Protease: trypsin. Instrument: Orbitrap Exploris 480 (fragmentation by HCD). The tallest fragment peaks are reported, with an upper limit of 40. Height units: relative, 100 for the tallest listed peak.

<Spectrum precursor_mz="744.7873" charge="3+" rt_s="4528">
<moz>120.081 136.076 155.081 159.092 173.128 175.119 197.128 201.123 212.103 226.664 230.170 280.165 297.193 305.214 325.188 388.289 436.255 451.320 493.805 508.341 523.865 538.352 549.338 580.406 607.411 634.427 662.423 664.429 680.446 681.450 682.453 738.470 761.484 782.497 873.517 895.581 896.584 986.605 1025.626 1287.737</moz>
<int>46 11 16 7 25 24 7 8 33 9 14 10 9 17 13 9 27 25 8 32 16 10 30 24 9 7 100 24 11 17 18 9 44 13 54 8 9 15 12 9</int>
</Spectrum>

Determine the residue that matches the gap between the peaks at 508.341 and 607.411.
Subtraction gives 99.070, which matches the residue mass of valine (V) (99.068).

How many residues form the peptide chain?
The peptide is 16 residues long.

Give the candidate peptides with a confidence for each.
[+304.2071]-MLLPNILLTGTPGVGK[+304.2071] - confident, 99%

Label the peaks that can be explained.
[(155.081, "int PG"), (212.103, "int PN"), (305.214, "tag ion"), (325.188, "int LPN"), (436.255, "b1+"), (451.320, "y1+"), (508.341, "y2+"), (549.338, "b2+"), (607.411, "y3+"), (634.427, "a3+"), (662.423, "b3+"), (664.429, "y4+"), (761.484, "y5+"), (873.517, "b5+"), (986.605, "b6+")]

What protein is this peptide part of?
Adenylate kinase isoenzyme 6 (AK6, Q9Y3D8), residues 1 to 16.

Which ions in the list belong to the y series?
y1, y2, y3, y4 and y5.

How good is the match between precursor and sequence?
The calculated m/z equals 744.7930; accordingly, the error equals -7.7 ppm.